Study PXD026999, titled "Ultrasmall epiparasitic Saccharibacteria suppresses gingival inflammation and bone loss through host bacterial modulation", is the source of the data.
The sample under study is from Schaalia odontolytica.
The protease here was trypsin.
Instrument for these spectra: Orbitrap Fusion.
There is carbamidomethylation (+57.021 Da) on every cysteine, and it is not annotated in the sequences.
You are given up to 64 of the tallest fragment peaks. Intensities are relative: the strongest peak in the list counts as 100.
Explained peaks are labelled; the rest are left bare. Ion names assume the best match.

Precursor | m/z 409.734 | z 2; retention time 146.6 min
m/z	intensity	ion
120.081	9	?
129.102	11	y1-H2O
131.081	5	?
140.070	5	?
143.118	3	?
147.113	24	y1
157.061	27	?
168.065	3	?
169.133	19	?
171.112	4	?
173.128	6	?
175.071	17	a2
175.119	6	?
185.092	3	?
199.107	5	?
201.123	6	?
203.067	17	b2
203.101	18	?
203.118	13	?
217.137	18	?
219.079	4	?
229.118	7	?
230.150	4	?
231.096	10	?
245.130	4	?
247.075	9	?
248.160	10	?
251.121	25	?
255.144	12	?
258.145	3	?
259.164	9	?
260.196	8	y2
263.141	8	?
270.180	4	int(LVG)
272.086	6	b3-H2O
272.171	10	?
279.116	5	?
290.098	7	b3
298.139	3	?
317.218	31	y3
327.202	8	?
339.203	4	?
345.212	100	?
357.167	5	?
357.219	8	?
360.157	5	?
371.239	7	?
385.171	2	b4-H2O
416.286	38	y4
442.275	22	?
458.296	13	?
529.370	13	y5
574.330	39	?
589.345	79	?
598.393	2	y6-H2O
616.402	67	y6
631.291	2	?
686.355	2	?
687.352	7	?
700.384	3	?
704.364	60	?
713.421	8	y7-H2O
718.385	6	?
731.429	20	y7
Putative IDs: {"SDSLVGLK": "99%"}
Modifications: none
Molecular formula: C35H63N9O13
Theoretical neutral mass: 817.4545 Da
Cleavages seen: 7 of 7
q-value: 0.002
Source protein: DNA-directed RNA polymerase subunit beta' (rpoC, A0A0V8RY84)
Residues: 1235-1242
Protein's organism: Schaalia odontolytica
Stretches of unproven order: none